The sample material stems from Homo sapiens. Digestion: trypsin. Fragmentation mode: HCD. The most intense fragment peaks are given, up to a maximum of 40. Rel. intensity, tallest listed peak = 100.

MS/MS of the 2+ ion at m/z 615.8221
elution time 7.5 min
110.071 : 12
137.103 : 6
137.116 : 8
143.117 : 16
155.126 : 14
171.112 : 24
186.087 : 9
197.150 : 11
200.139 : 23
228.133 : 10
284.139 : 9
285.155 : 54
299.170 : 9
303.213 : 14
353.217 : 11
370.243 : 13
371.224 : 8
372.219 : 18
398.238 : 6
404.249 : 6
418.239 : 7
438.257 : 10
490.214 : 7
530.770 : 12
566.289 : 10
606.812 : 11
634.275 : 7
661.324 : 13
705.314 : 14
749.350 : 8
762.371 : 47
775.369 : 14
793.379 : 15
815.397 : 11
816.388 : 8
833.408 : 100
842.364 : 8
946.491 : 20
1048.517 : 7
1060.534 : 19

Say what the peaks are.
y2 (303.213) | y3 (418.239) | y5 (661.324) | y6 (762.371) | y7 (833.408) | y8 (946.491) | y9 (1060.534) | y9^2 (530.770) | y10^2 (566.289) | b2 (171.112) | b3 (285.155) | b4 (398.238) | y7-H2O (815.397) | y7-NH3 (816.388) | a2 (143.117) | a4 (370.243) | precursor-H2O^2 (606.812) | AN internal (186.087) | NI-CO internal (200.139) | NI internal (228.133) | ANI internal (299.170)

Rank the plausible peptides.
VANIATNEDRK
How sure: very high
Alternatives: none

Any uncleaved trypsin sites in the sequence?
1, on the C-terminal side of R10.